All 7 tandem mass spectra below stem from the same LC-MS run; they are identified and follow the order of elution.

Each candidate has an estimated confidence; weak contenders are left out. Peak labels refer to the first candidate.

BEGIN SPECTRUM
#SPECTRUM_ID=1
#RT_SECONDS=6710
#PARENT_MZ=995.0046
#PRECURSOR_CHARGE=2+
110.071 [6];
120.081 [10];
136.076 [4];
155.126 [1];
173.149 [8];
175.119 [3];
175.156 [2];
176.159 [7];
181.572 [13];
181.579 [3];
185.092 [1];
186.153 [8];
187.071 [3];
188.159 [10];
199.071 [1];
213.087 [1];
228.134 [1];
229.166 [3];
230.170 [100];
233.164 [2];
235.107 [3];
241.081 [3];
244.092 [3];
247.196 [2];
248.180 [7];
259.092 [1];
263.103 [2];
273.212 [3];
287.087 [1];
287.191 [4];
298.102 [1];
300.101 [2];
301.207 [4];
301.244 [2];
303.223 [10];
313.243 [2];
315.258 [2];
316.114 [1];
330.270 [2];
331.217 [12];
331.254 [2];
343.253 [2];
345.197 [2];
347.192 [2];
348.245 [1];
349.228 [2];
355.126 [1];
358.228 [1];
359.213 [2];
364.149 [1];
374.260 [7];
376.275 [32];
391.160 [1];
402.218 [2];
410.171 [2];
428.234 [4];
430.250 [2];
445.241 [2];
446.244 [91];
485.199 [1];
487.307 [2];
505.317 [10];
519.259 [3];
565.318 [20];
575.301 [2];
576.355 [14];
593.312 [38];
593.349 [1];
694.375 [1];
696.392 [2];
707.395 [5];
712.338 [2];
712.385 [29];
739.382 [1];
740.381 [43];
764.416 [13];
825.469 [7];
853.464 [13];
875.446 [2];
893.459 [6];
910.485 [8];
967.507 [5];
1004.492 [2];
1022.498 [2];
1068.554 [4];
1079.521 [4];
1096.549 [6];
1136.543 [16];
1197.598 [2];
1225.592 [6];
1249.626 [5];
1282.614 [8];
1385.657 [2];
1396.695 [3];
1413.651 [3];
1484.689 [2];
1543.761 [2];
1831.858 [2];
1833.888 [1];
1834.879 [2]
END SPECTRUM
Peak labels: 376.275 y1 +K(tmt); 505.317 y2 +E; 576.355 y3 +A; 707.395 y4 +M; 764.416 y5 +G; 893.459 y6 +E; 1022.498 y7 +E; 1079.521 y8 +G; 1136.543 y9 +G; 1249.626 y10 +I; 1396.695 y11 +F; 1543.761 y12 +F; 331.217 b1 +(tmt)-T; 446.244 b2 +D; 593.312 b3 +F; 740.381 b4 +F; 853.464 b5 +I; 910.485 b6 +G; 967.507 b7 +G; 1096.549 b8 +E; 1225.592 b9 +E; 1282.614 b10 +G; 1413.651 b11 +M; 1484.689 b12 +A; 487.307 y2-H2O; 875.446 y6-H2O; 1004.492 y7-H2O; 428.234 b2-H2O; 575.301 b3-H2O; 303.223 a1; 565.318 a3; 712.385 a4; 825.469 a5; 1068.554 a8; 1197.598 a9; 1385.657 a11; 187.071 int GE; 228.134 int IGG; 235.107 int DF-CO; 241.081 int EE-H2O; 244.092 int GGE; 259.092 int EE; 263.103 int DF; 298.102 int GEE-H2O; 316.114 int GEE; 410.171 int DFF; 120.081 imm F; 230.170 intact tag
Match: (tmt)-TDFFIGGEEGMAEK(tmt) [0.99]
Matched intensity: 79% | Backbone bonds with an ion: 13 of 13 | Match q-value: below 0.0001 | Observed mass: 1987.995 Da

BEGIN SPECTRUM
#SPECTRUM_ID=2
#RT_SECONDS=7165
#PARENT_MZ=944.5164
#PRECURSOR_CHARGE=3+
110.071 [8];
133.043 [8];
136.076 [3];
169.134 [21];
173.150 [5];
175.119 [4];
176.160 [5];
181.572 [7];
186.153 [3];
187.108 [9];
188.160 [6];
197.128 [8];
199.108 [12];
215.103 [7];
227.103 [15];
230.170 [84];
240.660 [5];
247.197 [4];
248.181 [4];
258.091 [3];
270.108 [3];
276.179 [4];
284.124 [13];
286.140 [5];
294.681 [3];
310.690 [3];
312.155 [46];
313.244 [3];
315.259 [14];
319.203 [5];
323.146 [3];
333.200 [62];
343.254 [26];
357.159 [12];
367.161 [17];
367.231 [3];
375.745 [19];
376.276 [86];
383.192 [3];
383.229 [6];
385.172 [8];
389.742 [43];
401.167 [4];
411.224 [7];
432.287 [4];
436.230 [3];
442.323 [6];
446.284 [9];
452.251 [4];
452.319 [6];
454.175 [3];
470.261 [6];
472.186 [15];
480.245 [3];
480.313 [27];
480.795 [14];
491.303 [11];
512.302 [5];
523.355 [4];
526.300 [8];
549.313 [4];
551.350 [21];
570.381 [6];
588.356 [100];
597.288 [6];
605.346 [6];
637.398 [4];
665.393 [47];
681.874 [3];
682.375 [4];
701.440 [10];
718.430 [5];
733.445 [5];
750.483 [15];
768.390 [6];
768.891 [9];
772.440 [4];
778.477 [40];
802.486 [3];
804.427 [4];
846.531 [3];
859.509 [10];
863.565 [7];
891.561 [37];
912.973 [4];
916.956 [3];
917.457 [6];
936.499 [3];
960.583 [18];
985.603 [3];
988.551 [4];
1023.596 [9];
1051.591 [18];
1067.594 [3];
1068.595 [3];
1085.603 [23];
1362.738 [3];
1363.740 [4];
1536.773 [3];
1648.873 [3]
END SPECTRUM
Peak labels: 376.276 y1 +K(tmt); 491.303 y2 +D; 588.356 y3 +P; 294.681 y3^2; 701.440 y4 +L; 802.486 y5 +T; 859.509 y6 +G; 988.551 y7 +E; 1085.603 y8 +P; 343.254 b1 +(tmt)-L; 480.313 b2 +H; 240.660 b2^2; 551.350 b3 +A; 276.179 b3^2; 665.393 b4 +N; 333.200 b4^2; 778.477 b5 +L; 389.742 b5^2; 891.561 b6 +L; 446.284 b6^2; 1051.591 b7 +C(cam); 526.300 b7^2; 1362.738 b10 +PVD; 681.874 b10^2; 1067.594 y8-H2O; 315.259 a1; 452.319 a2; 523.355 a3; 637.398 a4; 750.483 a5; 863.565 a6; 1023.596 a7; 169.134 int PV-CO; 187.108 int VD-CO; 197.128 int PV; 199.108 int PE-CO; 215.103 int VD; 227.103 int PE; 258.091 int C(cam)P; 284.124 int PEG; 286.140 int DVA; 312.155 int PVD; 323.146 int HAN; 357.159 int C(cam)PV; 383.192 int ADVP; 385.172 int PEGT; 401.167 int DVAD; 411.224 int PVDV; 436.230 int HANL; 472.186 int C(cam)PVD; 597.288 int PVDVAD; 110.071 imm H; 133.043 imm C(cam); 230.170 intact tag; 682.375 b10^2 isotope; 1068.595 y8-H2O isotope; 1363.740 b10 isotope
Match: (tmt)-LHANLLC(cam)PVDVADVPEGTLPDK(tmt) [0.99]
Matched intensity: 80% | Backbone bonds with an ion: 16 of 21 | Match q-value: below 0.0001 | Observed mass: 2830.527 Da

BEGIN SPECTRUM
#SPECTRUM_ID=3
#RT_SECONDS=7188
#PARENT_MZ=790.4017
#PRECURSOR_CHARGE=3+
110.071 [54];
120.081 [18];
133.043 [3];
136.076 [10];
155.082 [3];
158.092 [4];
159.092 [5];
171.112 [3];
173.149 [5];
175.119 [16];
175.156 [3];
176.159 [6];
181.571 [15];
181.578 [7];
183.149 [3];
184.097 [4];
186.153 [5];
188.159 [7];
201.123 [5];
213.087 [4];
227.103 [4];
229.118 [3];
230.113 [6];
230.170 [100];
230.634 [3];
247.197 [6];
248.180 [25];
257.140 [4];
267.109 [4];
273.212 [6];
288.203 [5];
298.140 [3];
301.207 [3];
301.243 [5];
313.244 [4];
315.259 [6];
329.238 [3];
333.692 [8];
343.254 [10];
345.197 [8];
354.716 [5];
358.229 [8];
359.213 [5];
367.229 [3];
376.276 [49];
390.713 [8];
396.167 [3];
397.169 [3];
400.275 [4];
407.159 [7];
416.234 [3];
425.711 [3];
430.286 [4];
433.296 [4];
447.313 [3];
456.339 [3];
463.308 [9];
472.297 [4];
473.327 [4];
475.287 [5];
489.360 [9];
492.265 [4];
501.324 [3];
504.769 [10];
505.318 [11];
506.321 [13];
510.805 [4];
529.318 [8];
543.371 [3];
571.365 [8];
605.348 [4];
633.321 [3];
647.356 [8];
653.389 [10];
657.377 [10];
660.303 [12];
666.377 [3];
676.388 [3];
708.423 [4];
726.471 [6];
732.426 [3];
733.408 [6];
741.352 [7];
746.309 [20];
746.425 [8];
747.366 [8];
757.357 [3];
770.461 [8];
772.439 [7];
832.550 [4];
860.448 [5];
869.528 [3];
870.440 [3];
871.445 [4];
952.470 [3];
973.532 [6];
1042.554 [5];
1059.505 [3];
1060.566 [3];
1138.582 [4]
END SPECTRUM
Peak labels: 175.119 y1 +R; 230.634 y3^2 +RE; 358.229 b1 +(tmt)-Q; 657.377 b4 +VAE; 770.461 b5 +L; 869.528 b6 +V; 158.092 y1-NH3; 120.081 imm F; 230.170 intact tag
Match: (tmt)-QVAELVTSEFFEQGDRER [0.90]
Matched intensity: 22% | Backbone bonds with an ion: 6 of 17 | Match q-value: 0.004 | Observed mass: 2368.183 Da

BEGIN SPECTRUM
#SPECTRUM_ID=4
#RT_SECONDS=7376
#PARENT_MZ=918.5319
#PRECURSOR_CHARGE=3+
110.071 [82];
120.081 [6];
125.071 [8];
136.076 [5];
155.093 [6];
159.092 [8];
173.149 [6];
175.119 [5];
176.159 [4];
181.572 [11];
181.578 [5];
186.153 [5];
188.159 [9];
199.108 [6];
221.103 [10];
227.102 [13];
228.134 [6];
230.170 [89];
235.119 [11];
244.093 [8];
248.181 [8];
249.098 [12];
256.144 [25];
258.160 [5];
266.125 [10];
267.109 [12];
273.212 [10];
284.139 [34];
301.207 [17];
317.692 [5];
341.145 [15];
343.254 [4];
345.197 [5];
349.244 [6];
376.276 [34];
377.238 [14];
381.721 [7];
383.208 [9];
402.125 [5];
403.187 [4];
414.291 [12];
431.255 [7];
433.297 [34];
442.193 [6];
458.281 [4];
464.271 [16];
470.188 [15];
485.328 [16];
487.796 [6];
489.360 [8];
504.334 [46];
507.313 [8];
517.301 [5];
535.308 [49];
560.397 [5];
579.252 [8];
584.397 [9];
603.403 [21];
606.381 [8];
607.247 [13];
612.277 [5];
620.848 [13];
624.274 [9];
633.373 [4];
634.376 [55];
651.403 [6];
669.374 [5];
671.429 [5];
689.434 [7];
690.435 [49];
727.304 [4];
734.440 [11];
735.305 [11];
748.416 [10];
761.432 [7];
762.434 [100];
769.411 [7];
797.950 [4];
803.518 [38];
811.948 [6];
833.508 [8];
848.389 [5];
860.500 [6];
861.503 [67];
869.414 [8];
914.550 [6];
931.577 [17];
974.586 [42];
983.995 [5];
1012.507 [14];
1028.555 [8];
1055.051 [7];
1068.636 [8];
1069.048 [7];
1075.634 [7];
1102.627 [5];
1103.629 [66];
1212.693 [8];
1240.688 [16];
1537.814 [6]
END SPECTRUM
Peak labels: 376.276 y1 +K(tmt); 489.360 y2 +L; 689.434 y4 +AE; 974.586 y6 +RE; 487.796 y6^2; 301.207 b1 +(tmt)-A; 414.291 b2 +L; 485.328 b3 +A; 584.397 b4 +V; 671.429 b5 +S; 1028.555 b9; 273.212 a1; 230.170 intact tag
Match: (tmt)-ALAVSAGDNLVLTLPDREAELK(tmt) [0.90]
Matched intensity: 17% | Backbone bonds with an ion: 10 of 21 | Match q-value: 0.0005 | Observed mass: 2752.574 Da
Probable second peptide in the scan: (tmt)-FSAVQVLEHPWVNDDGLPENEHQLSVAGK(tmt) (4+), giving 433.297 y2; 464.271 b2; 504.334 y3; 535.308 b3; 603.403 y4; 634.376 b4; 690.435 y5; 762.434 b5; 803.518 y6; 861.503 b6; 931.577 y7; 1068.636 y8; 1103.629 b8; 1240.688 b9; 1537.814 y12

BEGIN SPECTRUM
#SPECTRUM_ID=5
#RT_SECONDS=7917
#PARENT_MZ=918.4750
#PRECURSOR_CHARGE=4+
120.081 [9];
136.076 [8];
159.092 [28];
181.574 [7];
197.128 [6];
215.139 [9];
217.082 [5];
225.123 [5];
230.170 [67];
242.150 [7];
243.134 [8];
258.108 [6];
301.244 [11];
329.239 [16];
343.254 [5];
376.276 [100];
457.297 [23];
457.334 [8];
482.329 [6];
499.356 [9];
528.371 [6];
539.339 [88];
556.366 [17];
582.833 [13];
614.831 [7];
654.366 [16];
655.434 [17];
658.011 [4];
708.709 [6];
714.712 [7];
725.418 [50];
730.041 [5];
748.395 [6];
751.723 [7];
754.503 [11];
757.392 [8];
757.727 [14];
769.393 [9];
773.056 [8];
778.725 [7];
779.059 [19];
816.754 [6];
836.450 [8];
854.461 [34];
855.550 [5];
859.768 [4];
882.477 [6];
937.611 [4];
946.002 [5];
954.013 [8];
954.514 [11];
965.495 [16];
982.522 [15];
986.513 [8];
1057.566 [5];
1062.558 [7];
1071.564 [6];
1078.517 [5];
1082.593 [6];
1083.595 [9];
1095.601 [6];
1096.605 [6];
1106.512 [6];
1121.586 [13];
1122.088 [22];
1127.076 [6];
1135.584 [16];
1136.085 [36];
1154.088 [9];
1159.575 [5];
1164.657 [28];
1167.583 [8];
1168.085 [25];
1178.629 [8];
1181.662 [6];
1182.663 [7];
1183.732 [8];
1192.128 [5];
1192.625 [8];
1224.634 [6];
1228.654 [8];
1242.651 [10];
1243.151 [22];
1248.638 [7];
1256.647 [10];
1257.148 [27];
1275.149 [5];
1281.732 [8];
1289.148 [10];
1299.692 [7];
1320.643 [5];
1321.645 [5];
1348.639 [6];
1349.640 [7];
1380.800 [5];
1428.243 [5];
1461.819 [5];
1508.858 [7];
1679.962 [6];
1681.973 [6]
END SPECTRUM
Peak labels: 376.276 y1 +K(tmt); 539.339 y2 +Y; 725.418 y3 +W; 854.461 y4 +E; 982.522 y5 +Q; 1095.601 y6 +L; 343.254 b1 +(tmt)-L; 499.356 b2 +R; 1228.654 b8; 614.831 b8^2; 1167.583 b17^2; 778.725 b17^3; 836.450 y4-H2O; 965.495 y5-NH3; 1078.517 y15-H2O^2; 482.329 b2-NH3; 1096.605 b7-NH3; 1164.657 b8-CH4SO; 120.081 imm F; 136.076 imm Y; 159.092 imm W; 230.170 intact tag
Match: (tmt)-LRPEM(ox)LQDLRENTEFSELELQEWYK(tmt) [0.90]
Matched intensity: 42% | Backbone bonds with an ion: 10 of 24 | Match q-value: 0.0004 | Observed mass: 3669.871 Da

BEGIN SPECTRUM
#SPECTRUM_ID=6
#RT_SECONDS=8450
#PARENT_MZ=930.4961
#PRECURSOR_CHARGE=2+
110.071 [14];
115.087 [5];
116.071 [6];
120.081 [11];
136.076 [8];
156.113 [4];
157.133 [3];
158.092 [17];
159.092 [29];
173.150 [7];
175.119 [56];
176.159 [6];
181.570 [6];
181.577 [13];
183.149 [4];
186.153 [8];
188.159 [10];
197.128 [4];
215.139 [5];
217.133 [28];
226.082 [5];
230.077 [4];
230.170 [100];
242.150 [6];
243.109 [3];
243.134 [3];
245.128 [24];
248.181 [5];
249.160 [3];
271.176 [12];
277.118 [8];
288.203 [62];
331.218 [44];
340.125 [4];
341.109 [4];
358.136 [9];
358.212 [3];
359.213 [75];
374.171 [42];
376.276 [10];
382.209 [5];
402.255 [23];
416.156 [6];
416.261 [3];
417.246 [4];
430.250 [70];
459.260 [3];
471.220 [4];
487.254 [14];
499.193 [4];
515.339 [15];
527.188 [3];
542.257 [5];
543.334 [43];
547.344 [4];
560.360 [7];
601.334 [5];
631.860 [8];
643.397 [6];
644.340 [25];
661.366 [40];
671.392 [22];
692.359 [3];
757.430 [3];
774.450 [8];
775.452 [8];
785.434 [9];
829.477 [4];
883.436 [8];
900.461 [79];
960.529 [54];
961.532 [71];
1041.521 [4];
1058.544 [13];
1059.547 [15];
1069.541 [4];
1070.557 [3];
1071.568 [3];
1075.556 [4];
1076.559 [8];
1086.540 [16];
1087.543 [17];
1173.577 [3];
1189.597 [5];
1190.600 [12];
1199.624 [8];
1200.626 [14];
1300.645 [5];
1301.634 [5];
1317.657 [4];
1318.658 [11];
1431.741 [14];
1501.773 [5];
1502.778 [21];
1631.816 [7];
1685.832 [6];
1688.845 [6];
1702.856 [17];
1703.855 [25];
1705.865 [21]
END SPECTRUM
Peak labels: 175.119 y1 +R; 288.203 y2 +L; 417.246 y3 +E; 661.366 y5 +PF; 774.450 y6 +L; 960.529 y7 +W; 1075.556 y8 +D; 1189.597 y9 +N; 1317.657 y10 +Q; 1501.773 y12 +AL; 359.213 b1 +(tmt)-E; 430.250 b2 +A; 543.334 b3 +L; 671.392 b4 +Q; 785.434 b5 +N; 900.461 b6 +D; 1086.540 b7 +W; 1199.624 b8 +L; 158.092 y1-NH3; 271.176 y2-NH3; 644.340 y5-NH3; 757.430 y6-NH3; 883.436 b6-NH3; 331.218 a1; 402.255 a2; 515.339 a3; 643.397 a4; 1058.544 a7; 215.139 int EL-CO; 217.133 int PF-CO; 230.077 int ND; 242.150 int LQ; 243.109 int QN; 243.134 int EL; 245.128 int PF; 277.118 int FE; 358.136 int QND; 358.212 int LPF; 374.171 int PFE; 416.156 int NDW; 471.220 int LQND; 487.254 int LPFE; 120.081 imm F; 159.092 imm W; 230.170 intact tag; 775.452 y6 isotope; 1059.547 a7 isotope; 1087.543 b7 isotope
Match: (tmt)-EALQNDWLPFELR [0.99]
Matched intensity: 71% | Backbone bonds with an ion: 11 of 12 | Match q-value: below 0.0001 | Observed mass: 1858.978 Da

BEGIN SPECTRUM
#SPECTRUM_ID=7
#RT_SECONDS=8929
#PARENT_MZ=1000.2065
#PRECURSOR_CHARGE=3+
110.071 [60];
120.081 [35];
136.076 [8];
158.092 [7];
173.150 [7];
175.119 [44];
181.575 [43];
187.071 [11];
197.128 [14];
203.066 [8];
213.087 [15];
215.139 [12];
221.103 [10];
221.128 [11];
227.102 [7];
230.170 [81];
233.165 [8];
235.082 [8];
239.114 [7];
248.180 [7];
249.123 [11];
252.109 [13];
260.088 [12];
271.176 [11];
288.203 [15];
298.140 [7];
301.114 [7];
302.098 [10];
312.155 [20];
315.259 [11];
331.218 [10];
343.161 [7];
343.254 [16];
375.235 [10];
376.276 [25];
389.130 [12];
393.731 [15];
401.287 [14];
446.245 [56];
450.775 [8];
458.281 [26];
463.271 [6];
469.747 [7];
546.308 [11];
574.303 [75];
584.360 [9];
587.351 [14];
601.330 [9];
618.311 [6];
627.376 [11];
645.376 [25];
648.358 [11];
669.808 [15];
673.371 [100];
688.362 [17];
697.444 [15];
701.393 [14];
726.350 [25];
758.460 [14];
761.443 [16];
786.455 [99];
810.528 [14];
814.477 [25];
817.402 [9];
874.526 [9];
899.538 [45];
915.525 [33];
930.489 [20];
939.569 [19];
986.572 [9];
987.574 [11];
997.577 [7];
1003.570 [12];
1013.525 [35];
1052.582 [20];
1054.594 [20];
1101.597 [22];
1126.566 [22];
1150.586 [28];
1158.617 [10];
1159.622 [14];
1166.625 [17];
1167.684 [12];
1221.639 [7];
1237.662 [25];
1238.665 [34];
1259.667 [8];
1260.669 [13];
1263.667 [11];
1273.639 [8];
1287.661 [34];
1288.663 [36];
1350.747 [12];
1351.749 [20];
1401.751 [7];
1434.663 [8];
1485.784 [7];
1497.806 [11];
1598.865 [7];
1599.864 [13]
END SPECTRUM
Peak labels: 175.119 y1 +R; 288.203 y2 +L; 401.287 y3 +I; 587.351 y5 +GE; 701.393 y6 +N; 814.477 y7 +L; 915.525 y8 +T; 1052.582 y9 +H; 1166.625 y10 +N; 1237.662 y11 +A; 1350.747 y12 +L; 1497.806 y13 +F; 1598.865 y14 +T; 331.218 b1 +(tmt)-T; 446.245 b2 +D; 574.303 b3 +Q; 673.371 b4 +V; 786.455 b5 +L; 899.538 b6 +L; 986.572 b7 +S; 1101.597 b8 +D; 1158.617 b9 +G; 1287.661 b10 +E; 158.092 y1-NH3; 271.176 y2-NH3; 546.308 a3; 645.376 a4; 758.460 a5; 1259.667 a10; 187.071 int GE; 197.128 int IT-H2O; 203.066 int SD; 215.139 int IT; 221.103 int HT-H2O; 221.128 int TF-CO; 239.114 int HT; 249.123 int TF; 252.109 int NH; 260.088 int SDG; 301.114 int NGE; 302.098 int DGE; 343.161 int DQV; 389.130 int SDGE; 110.071 imm H; 120.081 imm F; 230.170 intact tag; 987.574 b7 isotope; 1159.622 b9 isotope; 1238.665 y11 isotope; 1288.663 b10 isotope; 1599.864 y14 isotope
Match: (tmt)-TDQVLLSDGEITFLANHTLNGEILR [0.99]
Matched intensity: 64% | Backbone bonds with an ion: 23 of 24 | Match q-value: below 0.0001 | Observed mass: 2997.598 Da
Probable second peptide in the scan: (tmt)-ITGM(ox)LLEIDNSELLHM(ox)LESPESLR (3+), giving 375.235 y3; 601.330 y5; 648.358 b4; 688.362 y6; 761.443 b5; 817.402 y7; 874.526 b6; 930.489 y8; 1003.570 b7

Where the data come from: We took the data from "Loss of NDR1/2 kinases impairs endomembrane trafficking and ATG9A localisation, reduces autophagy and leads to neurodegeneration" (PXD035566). Organism: Mus musculus. The protein sample was treated with trypsin for digestion. Fragmentation: HCD; instrument: Orbitrap Eclipse.